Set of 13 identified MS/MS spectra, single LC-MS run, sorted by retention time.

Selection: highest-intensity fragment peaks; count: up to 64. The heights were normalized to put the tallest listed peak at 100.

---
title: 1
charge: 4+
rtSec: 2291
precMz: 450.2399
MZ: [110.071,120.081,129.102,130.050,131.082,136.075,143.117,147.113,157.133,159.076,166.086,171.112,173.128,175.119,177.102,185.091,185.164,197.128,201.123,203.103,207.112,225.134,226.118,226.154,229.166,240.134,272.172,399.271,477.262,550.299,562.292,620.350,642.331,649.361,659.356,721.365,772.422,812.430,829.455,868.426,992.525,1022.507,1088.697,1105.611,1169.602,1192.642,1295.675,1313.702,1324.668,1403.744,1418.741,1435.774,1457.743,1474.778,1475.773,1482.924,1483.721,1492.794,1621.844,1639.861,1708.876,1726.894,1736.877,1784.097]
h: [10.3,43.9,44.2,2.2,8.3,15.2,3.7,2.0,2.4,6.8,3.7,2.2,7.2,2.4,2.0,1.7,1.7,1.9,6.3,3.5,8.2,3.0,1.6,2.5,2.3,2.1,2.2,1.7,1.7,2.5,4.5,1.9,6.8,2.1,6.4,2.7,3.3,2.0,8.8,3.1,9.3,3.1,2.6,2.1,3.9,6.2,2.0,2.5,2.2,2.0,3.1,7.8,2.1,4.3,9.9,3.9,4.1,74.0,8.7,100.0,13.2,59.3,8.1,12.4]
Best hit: ASFGSRSLYGLGSSRPR [99%]
Ion assignments: y1 = 175.119 | y2 = 272.172 | y6 = 659.356 | y8 = 829.455 | y9 = 992.525 | y10 = 1105.611 | y11 = 1192.642 | y13 = 1435.774 | y14 = 1492.794 | y15 = 1639.861 | y16 = 1726.894 | b2 = 159.076 | y13-NH3 = 1418.741 | y14-H2O = 1474.778 | y14-NH3 = 1475.773 | y15-H2O = 1621.844 | y16-H2O = 1708.876 | a2 = 131.082 | internal GL-CO = 143.117 | internal GL = 171.112 | internal SL-CO = 173.128 | internal SL = 201.123 | immonium F = 120.081 | immonium Y = 136.075

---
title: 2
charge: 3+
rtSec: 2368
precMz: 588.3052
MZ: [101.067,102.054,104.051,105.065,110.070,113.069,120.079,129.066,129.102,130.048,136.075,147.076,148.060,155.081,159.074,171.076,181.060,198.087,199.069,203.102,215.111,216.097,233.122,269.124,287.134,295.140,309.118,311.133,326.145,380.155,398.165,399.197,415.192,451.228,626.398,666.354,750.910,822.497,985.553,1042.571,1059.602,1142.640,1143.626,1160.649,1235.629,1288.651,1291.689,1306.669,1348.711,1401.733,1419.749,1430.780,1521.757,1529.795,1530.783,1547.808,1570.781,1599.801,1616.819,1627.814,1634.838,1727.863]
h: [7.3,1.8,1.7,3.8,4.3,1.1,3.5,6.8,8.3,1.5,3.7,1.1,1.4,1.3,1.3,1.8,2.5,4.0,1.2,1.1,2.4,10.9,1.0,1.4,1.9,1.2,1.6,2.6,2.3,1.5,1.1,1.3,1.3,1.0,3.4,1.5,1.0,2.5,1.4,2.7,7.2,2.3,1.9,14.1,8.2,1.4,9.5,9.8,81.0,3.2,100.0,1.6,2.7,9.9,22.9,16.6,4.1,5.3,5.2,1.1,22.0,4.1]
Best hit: GASQAGMTGYGRPRQII [99%]
Ion assignments: y5 = 626.398 | y9 = 1059.602 | y10 = 1160.649 | y11 = 1291.689 | y12 = 1348.711 | y13 = 1419.749 | y14 = 1547.808 | y15 = 1634.838 | b2 = 129.066 | b3 = 216.097 | b5 = 415.192 | y7-NH3 = 822.497 | y8-NH3 = 985.553 | y9-NH3 = 1042.571 | y10-H2O = 1142.640 | y10-NH3 = 1143.626 | y13-H2O = 1401.733 | y14-H2O = 1529.795 | y14-NH3 = 1530.783 | y15-H2O = 1616.819 | b3-H2O = 198.087 | b4-H2O = 326.145 | b5-NH3 = 398.165 | internal AS = 159.074 | internal ASQ-H2O = 269.124 | internal ASQ = 287.134 | immonium M = 104.051 | immonium Y = 136.075

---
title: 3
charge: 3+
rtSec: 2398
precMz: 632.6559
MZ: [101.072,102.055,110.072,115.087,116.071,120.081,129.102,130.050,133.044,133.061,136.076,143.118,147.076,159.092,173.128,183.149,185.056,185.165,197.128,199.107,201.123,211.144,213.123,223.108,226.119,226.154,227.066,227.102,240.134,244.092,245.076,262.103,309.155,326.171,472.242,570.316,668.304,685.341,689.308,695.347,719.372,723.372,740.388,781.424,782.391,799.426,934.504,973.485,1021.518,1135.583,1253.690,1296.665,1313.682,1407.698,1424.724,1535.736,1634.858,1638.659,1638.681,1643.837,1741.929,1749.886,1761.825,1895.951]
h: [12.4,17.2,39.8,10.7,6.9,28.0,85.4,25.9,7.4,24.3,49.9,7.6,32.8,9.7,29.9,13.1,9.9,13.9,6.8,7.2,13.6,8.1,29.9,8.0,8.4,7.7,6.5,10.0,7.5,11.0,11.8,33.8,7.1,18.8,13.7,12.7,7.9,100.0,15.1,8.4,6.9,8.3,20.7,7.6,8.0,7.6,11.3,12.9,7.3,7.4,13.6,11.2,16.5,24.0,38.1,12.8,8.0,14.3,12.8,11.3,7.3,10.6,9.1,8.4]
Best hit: RHLYDPKLGTDQPLDQ [90%]
Ion assignments: y1 = 147.076 | y2 = 262.103 | y4 = 472.242 | b4 = 570.316 | b5 = 685.341 | b6 = 782.391 | b11 = 1296.665 | b12 = 1424.724 | b14 = 1634.858 | b15 = 1749.886 | y1-NH3 = 130.050 | y2-H2O = 244.092 | y2-NH3 = 245.076 | b12-NH3 = 1407.698 | precursor = 1895.951 | internal PL-CO = 183.149 | internal PL = 211.144 | internal QP = 226.119 | internal PK = 226.154 | internal PLD = 326.171 | immonium Q = 101.072 | immonium H = 110.072 | immonium Y = 136.076

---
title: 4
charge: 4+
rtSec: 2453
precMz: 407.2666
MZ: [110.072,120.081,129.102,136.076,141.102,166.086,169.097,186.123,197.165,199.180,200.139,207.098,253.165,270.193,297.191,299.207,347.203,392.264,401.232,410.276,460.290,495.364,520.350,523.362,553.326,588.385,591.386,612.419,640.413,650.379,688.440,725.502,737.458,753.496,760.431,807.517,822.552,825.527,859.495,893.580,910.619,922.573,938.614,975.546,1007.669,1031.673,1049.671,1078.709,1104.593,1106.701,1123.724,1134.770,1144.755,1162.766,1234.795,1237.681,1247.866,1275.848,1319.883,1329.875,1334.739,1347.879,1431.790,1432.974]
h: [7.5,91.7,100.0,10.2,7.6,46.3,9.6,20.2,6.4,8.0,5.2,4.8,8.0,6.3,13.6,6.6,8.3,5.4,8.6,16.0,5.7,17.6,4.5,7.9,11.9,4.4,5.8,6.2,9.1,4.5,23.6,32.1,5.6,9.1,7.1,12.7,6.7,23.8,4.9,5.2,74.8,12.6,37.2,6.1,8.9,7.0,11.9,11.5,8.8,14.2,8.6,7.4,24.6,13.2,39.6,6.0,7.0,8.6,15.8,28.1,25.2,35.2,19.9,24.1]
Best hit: GKIIRKEIPAKIIF [99%]
Ion assignments: y1 = 166.086 | y4 = 520.350 | y5 = 591.386 | y6 = 688.440 | b2 = 186.123 | b3 = 299.207 | b7 = 825.527 | b8 = 938.614 | b10 = 1106.701 | b11 = 1234.795 | b12 = 1347.879 | b2-NH3 = 169.097 | b3-H2O(2+) = 141.102 | b7-H2O = 807.517 | b12-H2O = 1329.875 | a8 = 910.619 | a10 = 1078.709 | a12 = 1319.883 | internal PAK = 297.191 | internal IPAK = 410.276 | internal PAKII = 523.362 | immonium F = 120.081

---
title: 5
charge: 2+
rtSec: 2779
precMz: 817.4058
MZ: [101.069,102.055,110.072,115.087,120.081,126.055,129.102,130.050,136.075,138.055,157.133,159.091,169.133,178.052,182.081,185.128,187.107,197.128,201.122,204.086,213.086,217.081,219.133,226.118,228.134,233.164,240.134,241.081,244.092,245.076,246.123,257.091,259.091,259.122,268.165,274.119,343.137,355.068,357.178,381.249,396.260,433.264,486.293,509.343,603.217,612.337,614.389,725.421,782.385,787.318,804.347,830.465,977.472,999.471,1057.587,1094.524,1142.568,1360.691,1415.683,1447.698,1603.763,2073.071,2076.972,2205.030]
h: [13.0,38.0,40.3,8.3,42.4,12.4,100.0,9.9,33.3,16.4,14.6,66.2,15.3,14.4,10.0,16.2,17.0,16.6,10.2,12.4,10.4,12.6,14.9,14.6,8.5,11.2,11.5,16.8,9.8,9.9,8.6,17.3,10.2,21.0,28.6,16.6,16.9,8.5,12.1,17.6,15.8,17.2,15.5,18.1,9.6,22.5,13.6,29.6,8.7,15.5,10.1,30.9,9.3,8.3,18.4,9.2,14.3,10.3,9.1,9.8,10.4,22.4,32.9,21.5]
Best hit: WSSSENLSEKPVAIS [90%]
Ion assignments: y2 = 219.133 | y5 = 486.293 | y6 = 614.389 | y8 = 830.465 | y10 = 1057.587 | y13 = 1360.691 | b2 = 274.119 | b7 = 804.347 | b13 = 1415.683 | y2-H2O = 201.122 | y7-H2O = 725.421 | b3-H2O = 343.137 | b7-NH3 = 787.318 | a2 = 246.123 | internal PVA = 268.165 | internal ENL = 357.178 | internal PVAI = 381.249 | internal KPVA = 396.260 | immonium E = 102.055 | immonium W = 159.091

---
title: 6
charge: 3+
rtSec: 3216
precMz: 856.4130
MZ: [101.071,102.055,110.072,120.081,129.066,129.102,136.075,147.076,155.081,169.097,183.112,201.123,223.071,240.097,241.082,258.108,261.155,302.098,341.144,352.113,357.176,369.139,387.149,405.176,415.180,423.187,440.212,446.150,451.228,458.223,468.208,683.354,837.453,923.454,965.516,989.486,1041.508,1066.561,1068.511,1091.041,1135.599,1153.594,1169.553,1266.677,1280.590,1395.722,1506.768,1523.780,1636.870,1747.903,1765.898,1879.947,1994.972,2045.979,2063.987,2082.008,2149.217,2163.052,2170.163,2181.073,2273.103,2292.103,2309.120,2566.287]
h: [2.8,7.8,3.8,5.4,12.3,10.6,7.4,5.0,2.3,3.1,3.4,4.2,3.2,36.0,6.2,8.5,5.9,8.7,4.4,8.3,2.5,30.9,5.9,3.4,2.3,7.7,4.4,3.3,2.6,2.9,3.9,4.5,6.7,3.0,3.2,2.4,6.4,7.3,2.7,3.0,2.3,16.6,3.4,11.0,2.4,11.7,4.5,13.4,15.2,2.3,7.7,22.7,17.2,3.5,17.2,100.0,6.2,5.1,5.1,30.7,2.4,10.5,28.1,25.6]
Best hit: EQEVSDNELQELSTQGSRYINK [99%]
Ion assignments: y2 = 261.155 | y7 = 837.453 | y8 = 965.516 | y9 = 1066.561 | y10 = 1153.594 | y11 = 1266.677 | y12 = 1395.722 | y13 = 1523.780 | y14 = 1636.870 | y15 = 1765.898 | y16 = 1879.947 | y17 = 1994.972 | y18 = 2082.008 | y18(2+) = 1041.508 | y19 = 2181.073 | y19(2+) = 1091.041 | b2 = 258.108 | b3 = 387.149 | y1-H2O = 129.102 | y15-H2O = 1747.903 | y17-NH3(2+) = 989.486 | y18-H2O = 2063.987 | y19-H2O = 2163.052 | y20-H2O = 2292.103 | b2-H2O = 240.097 | b2-NH3 = 241.082 | b3-H2O = 369.139 | b4-H2O = 468.208 | a1 = 102.055 | internal LS-H2O = 183.112 | internal LS = 201.123 | internal QEV = 357.176 | internal SDNE = 446.150 | internal QELS = 458.223 | immonium Q = 101.071 | immonium Y = 136.075

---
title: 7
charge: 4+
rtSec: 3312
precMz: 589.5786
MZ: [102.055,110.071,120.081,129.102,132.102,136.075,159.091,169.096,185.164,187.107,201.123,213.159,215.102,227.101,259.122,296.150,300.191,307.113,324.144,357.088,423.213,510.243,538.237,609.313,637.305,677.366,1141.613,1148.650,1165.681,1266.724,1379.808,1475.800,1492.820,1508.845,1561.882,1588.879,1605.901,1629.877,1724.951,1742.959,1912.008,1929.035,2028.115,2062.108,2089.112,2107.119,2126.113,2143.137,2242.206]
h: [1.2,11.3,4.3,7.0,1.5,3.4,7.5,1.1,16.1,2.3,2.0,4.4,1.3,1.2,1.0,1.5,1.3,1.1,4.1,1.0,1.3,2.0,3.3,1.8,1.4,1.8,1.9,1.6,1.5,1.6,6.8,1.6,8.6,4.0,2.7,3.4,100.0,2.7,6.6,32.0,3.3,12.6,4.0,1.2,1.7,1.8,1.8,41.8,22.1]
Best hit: IVDVWHPELTPQQRRSLPAI [99%]
Ion assignments: y1 = 132.102 | y3 = 300.191 | y10 = 1165.681 | y11 = 1266.724 | y12 = 1379.808 | y13 = 1508.845 | y14 = 1605.901 | y15 = 1742.959 | y16 = 1929.035 | y17 = 2028.115 | y18 = 2143.137 | y19 = 2242.206 | b2 = 213.159 | y10-NH3 = 1148.650 | y14-NH3 = 1588.879 | y15-H2O = 1724.951 | y16-NH3 = 1912.008 | y18-NH3 = 2126.113 | a2 = 185.164 | internal PA = 169.096 | internal VD-CO = 187.107 | internal SL = 201.123 | internal VD = 215.102 | internal PE = 227.101 | internal WH-CO = 296.150 | internal WH = 324.144 | internal VWH = 423.213 | internal DVWH = 538.237 | immonium E = 102.055 | immonium H = 110.071 | immonium W = 159.091

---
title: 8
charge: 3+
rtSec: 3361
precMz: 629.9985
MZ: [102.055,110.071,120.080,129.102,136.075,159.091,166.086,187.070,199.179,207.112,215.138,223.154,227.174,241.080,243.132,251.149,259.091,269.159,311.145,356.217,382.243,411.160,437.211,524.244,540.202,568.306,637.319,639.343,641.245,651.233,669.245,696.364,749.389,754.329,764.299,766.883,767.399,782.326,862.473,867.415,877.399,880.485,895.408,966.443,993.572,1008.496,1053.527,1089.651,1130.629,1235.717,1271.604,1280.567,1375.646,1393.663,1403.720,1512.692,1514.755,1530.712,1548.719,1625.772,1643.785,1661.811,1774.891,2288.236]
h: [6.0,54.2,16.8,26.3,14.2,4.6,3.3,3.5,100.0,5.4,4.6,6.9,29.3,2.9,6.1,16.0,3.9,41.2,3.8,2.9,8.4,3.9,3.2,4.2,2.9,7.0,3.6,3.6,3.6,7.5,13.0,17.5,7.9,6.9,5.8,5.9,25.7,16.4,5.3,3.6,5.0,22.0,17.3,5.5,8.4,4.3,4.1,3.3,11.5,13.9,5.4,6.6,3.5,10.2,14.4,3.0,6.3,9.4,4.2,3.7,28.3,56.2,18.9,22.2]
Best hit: IIEESGEHIIAGAGELHL [99%]
Ion assignments: y2 = 269.159 | y3 = 382.243 | y5 = 568.306 | y6 = 639.343 | y7 = 696.364 | y8 = 767.399 | y9 = 880.485 | y10 = 993.572 | y11 = 1130.629 | y14 = 1403.720 | y15(2+) = 766.883 | y16 = 1661.811 | y17 = 1774.891 | b2 = 227.174 | b3 = 356.217 | b8 = 895.408 | b9 = 1008.496 | y2-H2O = 251.149 | y8-H2O = 749.389 | y9-H2O = 862.473 | y15-H2O = 1514.755 | y16-H2O = 1643.785 | b8-H2O = 877.399 | a2 = 199.179 | a8 = 867.415 | internal GE = 187.070 | internal IE-CO = 215.138 | internal EE-H2O = 241.080 | internal IE = 243.132 | internal EE = 259.091 | internal SGEH = 411.160 | internal GEHI = 437.211 | immonium E = 102.055 | immonium H = 110.071

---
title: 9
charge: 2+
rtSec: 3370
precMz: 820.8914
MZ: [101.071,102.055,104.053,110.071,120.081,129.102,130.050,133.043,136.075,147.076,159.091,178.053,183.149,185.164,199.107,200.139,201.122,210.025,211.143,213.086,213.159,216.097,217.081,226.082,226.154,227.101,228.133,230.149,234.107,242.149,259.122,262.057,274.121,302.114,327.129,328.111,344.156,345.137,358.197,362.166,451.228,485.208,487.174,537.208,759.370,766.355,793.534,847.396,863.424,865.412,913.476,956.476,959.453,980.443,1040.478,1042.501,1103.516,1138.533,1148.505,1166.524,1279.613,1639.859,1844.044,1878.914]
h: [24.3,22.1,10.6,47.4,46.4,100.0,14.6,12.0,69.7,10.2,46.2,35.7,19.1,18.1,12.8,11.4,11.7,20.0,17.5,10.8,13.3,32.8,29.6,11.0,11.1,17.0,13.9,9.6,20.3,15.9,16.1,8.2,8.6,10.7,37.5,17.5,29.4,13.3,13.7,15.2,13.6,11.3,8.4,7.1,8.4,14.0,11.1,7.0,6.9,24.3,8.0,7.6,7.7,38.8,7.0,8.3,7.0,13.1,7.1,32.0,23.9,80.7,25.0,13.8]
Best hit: TKVC(cam)NYVDWIQNT [99%]
Ion assignments: y2 = 234.107 | y3 = 362.166 | b2 = 230.149 | b6 = 766.355 | b7 = 865.412 | b8 = 980.443 | b9 = 1166.524 | b10 = 1279.613 | y1-H2O = 102.055 | y2-H2O = 216.097 | y2-NH3 = 217.081 | y3-H2O = 344.156 | y3-NH3 = 345.137 | b9-H2O = 1148.505 | a9 = 1138.533 | internal VC(cam)NY = 537.208 | immonium Q = 101.071 | immonium C(cam) = 133.043 | immonium Y = 136.075 | immonium W = 159.091

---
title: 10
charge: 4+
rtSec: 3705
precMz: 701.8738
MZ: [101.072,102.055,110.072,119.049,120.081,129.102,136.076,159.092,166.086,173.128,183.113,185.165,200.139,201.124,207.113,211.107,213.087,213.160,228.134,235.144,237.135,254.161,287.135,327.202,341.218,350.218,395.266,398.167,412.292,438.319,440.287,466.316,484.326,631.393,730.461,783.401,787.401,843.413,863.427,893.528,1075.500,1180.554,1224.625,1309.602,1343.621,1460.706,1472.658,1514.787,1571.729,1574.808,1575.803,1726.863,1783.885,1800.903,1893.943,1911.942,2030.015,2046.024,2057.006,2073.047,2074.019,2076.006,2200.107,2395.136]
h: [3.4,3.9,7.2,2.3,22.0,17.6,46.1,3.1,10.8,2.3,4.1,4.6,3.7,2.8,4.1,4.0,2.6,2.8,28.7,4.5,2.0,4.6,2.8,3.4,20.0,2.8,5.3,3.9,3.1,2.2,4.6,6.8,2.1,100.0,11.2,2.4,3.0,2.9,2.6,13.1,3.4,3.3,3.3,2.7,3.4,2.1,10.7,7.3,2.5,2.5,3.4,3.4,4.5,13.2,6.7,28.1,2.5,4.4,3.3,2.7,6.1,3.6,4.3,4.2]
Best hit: LNLVYETTDKHLSPDGQYVPRIVF [90%]
Ion assignments: y1 = 166.086 | y5 = 631.393 | y6 = 730.461 | y7 = 893.528 | b2 = 228.134 | b3 = 341.218 | b4 = 440.287 | b13 = 1514.787 | b15 = 1726.863 | b16 = 1783.885 | b17 = 1911.942 | b2-NH3 = 211.107 | b17-H2O = 1893.943 | b18-H2O = 2057.006 | a2 = 200.139 | a4 = 412.292 | internal LS-CO = 173.128 | internal LS-H2O = 183.113 | internal LV-CO = 185.165 | internal LS = 201.124 | internal PD = 213.087 | internal LV = 213.160 | internal PR = 254.161 | internal NLV = 327.202 | internal PDGQ = 398.167 | internal VPRI = 466.316 | immonium Q = 101.072 | immonium E = 102.055 | immonium H = 110.072 | immonium F = 120.081 | immonium Y = 136.076

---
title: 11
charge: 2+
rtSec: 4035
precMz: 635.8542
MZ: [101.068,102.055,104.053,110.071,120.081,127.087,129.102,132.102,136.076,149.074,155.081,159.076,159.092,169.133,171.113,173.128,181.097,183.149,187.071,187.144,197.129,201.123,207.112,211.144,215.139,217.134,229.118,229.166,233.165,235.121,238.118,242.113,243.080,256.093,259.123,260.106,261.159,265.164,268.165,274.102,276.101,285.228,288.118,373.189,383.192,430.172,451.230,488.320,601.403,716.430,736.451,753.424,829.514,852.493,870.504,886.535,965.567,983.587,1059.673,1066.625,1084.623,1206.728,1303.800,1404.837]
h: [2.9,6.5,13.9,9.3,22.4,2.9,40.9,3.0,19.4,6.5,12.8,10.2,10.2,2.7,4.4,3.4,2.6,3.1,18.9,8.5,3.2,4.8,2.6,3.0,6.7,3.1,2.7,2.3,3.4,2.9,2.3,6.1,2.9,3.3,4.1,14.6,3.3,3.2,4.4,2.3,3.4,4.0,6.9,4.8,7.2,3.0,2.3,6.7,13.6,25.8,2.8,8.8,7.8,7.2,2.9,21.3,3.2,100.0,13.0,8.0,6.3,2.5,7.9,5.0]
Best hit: DATPGIDLTRVL [99%]
Ion assignments: y1 = 132.102 | y4 = 488.320 | y5 = 601.403 | y6 = 716.430 | y7 = 829.514 | y8 = 886.535 | y9 = 983.587 | b2 = 187.071 | b3 = 288.118 | y10-H2O = 1066.625 | a2 = 159.076 | internal PG-CO = 127.087 | internal PG = 155.081 | internal GI = 171.113 | internal LT-CO = 187.144 | internal LT-H2O = 197.129 | internal ID-CO = 201.123 | internal LT = 215.139 | internal ID = 229.118 | internal PGI = 268.165 | internal PGID = 383.192

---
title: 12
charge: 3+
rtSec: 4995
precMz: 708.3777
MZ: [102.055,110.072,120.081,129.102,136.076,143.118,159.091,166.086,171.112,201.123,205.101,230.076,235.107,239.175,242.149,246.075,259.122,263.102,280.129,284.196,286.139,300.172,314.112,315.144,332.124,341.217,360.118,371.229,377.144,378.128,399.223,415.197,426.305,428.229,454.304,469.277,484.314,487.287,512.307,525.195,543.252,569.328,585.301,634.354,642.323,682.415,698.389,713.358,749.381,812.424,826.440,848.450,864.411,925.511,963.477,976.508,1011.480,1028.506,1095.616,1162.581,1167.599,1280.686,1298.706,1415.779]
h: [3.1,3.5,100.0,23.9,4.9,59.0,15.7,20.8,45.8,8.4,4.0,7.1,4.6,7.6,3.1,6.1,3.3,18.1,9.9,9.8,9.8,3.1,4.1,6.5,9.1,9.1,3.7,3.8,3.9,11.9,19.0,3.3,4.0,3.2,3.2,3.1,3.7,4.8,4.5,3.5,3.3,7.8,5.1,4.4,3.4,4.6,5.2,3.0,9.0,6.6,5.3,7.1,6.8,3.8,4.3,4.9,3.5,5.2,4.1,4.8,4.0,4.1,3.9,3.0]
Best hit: AVLGLDLWQVKSGTIFDNF [99%]
Ion assignments: y1 = 166.086 | y2 = 280.129 | y9 = 1028.506 | b2 = 171.112 | b3 = 284.196 | b4 = 341.217 | b5 = 454.304 | b6 = 569.328 | b7 = 682.415 | b10 = 1095.616 | y2-NH3 = 263.102 | y3-H2O = 377.144 | y3-NH3 = 378.128 | y4-NH3 = 525.195 | y9-NH3 = 1011.480 | a2 = 143.118 | a5 = 426.305 | internal DN = 230.076 | internal GLD = 286.139 | internal LW = 300.172 | internal WQ = 315.144 | internal LGLD = 399.223 | internal DLW = 415.197 | internal LWQ = 428.229 | internal DLWQ = 543.252 | immonium F = 120.081 | immonium W = 159.091

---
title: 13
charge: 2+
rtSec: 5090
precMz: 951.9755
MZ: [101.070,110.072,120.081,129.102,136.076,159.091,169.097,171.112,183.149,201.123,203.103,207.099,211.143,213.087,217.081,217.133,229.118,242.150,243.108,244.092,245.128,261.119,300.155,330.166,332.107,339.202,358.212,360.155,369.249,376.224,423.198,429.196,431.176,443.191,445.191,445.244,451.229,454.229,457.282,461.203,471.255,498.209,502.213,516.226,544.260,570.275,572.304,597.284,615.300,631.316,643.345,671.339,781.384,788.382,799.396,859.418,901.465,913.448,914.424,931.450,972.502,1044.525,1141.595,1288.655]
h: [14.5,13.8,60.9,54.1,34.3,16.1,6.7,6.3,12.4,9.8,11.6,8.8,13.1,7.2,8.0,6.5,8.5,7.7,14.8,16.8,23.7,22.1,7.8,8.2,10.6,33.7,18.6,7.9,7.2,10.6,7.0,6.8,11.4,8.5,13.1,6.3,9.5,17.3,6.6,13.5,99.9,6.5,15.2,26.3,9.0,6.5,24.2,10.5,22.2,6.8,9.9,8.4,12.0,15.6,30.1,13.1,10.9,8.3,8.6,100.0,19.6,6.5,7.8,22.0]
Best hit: VDTDIAPFIPDFTPLQN [99%]
Ion assignments: y2 = 261.119 | y4 = 471.255 | y5 = 572.304 | y8 = 931.450 | y9 = 1044.525 | y11 = 1288.655 | b4 = 431.176 | b5 = 544.260 | b6 = 615.300 | b8 = 859.418 | b9 = 972.502 | y2-H2O = 243.108 | y2-NH3 = 244.092 | y4-NH3 = 454.229 | y8-H2O = 913.448 | y8-NH3 = 914.424 | b6-H2O = 597.284 | internal AP = 169.097 | internal IP-CO = 183.149 | internal DI-CO = 201.123 | internal IP = 211.143 | internal PD = 213.087 | internal DT = 217.081 | internal PF-CO = 217.133 | internal DI = 229.118 | internal LQ = 242.150 | internal PF = 245.128 | internal DIA = 300.155 | internal TDI = 330.166 | internal DTD = 332.107 | internal PLQ = 339.202 | internal PFI = 358.212 | internal PDF = 360.155 | internal DTDI = 445.191 | internal PDFT = 461.203 | internal PDFTPL = 671.339 | immonium Q = 101.070 | immonium F = 120.081

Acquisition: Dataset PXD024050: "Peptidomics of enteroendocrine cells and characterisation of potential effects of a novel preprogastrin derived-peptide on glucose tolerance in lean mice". The sample originates from Mus musculus. These peptides were analyzed without prior protease digestion. Instrument of acquisition: Q Exactive.